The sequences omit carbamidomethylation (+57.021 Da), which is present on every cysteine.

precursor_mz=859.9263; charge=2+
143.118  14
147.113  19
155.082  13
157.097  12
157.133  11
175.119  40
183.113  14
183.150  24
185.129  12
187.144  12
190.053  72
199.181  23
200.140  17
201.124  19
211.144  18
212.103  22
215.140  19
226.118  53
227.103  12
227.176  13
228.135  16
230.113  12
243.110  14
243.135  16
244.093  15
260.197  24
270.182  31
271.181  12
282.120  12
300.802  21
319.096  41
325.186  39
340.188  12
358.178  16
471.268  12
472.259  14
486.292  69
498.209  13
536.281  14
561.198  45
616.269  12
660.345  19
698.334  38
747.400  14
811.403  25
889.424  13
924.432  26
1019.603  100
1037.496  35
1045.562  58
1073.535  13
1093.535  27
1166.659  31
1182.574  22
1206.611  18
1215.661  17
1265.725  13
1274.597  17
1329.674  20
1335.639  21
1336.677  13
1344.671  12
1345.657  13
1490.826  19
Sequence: (ac)-M(ox)EANGLGLQNFPELK (secure, 99%)
Mods: acetylation on the N-terminus and oxidation on M1 | Theoretical neutral mass: 1717.8345 Da | Mass error: +2.0 ppm | Explained intensity: 27% | Bond coverage: 9 of 14 | Protein: Uroporphyrinogen decarboxylase (Urod, A0A9K3Y7K6)
Identified fragments: 147.113 (y1+); 260.197 (y2+); 486.292 (y4+); 747.400 (y6+); 1045.562 (y9+); 1215.661 (y11+); 190.053 (b1+); 319.096 (b2+); 561.198 (b5+); 228.135 (internal-GLG); 243.110 (internal-ANG); 340.188 (internal-PEL)
Another precursor seems to contribute: GSHIQENTGIPLM(ox)EELISIYCR, charge 3, m/z 859.42; its peaks: 175.119 (y1+); 282.120 (b3+); 498.209 (y3+); 1037.496 (b10+); 1182.574 (y9+)

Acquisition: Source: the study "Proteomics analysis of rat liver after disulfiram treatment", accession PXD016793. Material from Rattus norvegicus was analysed. Conditions of this sample: strain: Sprague-Dawley; material: liver; treatment: disulfiram; dose: 100 mg/kg body weight; medium: standard diet; time: 12 weeks. Digestion enzyme: trypsin. For these measurements the instrument was Q Exactive and fragmentation was done by HCD.